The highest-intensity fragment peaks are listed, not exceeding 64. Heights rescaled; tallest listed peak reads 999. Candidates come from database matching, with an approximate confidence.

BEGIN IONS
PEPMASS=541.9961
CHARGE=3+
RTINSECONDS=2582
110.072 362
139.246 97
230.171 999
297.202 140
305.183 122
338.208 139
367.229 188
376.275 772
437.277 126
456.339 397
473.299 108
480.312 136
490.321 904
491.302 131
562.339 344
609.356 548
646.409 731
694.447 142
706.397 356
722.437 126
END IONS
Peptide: (tmt)-HIEIQVLADK(tmt), high
Modified residues: a TMT 6/10/11-plex tag on the N-terminus and a TMT 6/10/11-plex tag on K10 | Matched intensity: 56% | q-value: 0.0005 | Residues whose order the peaks leave open: Q5-L7
What each peak is: 230.171 [tag ion], 376.275 [y1], 609.356 [b3], 110.072 [imm H], 562.339 [y3], 367.229 [b1], 694.447 [a4], 480.312 [b2], 491.302 [y2], 722.437 [b4], 305.183 [b3++]

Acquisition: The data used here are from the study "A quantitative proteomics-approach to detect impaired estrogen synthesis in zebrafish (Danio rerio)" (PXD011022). The biological material was derived from Danio rerio. Digestion protease: trypsin. Instrument used: Q Exactive.